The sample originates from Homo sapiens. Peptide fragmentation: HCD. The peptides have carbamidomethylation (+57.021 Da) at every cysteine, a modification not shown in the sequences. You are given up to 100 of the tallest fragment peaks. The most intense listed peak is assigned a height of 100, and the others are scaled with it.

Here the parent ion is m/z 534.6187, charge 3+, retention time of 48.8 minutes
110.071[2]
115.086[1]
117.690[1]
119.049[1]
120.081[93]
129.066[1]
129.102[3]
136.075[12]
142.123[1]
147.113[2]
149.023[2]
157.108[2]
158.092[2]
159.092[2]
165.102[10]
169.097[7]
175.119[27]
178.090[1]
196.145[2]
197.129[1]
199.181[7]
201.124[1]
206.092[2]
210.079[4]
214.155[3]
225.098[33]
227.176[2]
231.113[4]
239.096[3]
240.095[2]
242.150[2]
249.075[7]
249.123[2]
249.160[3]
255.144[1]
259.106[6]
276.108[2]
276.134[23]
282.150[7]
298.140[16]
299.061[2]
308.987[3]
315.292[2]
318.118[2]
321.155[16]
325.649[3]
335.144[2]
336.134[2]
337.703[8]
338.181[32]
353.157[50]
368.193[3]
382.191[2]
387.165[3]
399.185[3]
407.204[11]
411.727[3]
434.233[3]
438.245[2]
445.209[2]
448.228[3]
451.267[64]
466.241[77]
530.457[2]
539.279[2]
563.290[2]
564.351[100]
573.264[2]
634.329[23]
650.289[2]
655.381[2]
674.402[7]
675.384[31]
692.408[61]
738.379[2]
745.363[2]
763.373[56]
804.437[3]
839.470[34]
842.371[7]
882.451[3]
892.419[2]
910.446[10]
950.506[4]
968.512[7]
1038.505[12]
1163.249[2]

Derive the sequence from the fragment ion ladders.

The precursor's neutral mass is 1600.834 Da, given m/z 534.6187 and charge 3+.

y ladder, starting at 19.018 for water plus a proton, read from the C-terminus:
y1 175.119: +156.101 = R
y2 338.181: +163.062 = Y
y3 451.267: +113.086 = L/I
y4 564.351: +113.084 = L/I
y5 692.408: +128.057 = Q
y6 839.470: +147.062 = F
y7 968.512: +129.042 = E
Gap between the last y ion and the whole peptide (MH+): 633.33 = a gap of unknown composition

Take a proton (1.007) as the start and read the b series from the N-terminus:
b2 225.098: +224.091 = perhaps H + S (order unknown)
b3 353.157: +128.059 = Q
b4 466.241: +113.084 = L/I
b5 563.290: +97.049 = P
b6 634.329: +71.039 = A
b7 763.373: +129.044 = E
b8 910.446: +147.073 = F
b9 1038.505: +128.059 = Q

Reading, N- to C-terminus: (224.091 Da)QLPAEFQLLYR (unresolved stretches are given as masses). Any L could be I.

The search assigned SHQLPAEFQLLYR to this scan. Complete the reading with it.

224.091 Da is SH, whose residues add up to 224.091.
Whole peptide: calculated 1600.836 Da, measured 1600.834.

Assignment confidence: high
Identified fragments: 110.07 (H immonium), 120.08 (F immonium), 136.08 (Y immonium), 157.11 (y1-H2O), 158.09 (y1-NH3), 169.10 (int PA), 175.12 (y1), 199.18 (int LL-CO), 214.16 (int QL-CO), 225.10 (b2), 227.18 (int LL), 242.15 (int QL), 276.13 (int FQ), 282.15 (b5²⁺), 298.14 (int PAE), 321.16 (y2-NH3), 335.14 (b3-H2O), 336.13 (b3-NH3), 338.18 (y2), 353.16 (b3), 382.19 (b7²⁺), 411.73 (y6-NH3²⁺), 438.25 (a4), 445.21 (int PAEF), 448.23 (b4-H2O), 451.27 (y3), 466.24 (b4), 563.29 (b5), 564.35 (y4), 573.26 (int PAEFQ), 634.33 (b6), 675.38 (y5-NH3), 692.41 (y5), 745.36 (b7-H2O), 763.37 (b7), 839.47 (y6), 882.45 (a8), 910.45 (b8), 950.51 (y7-H2O), 968.51 (y7), 1038.51 (b9)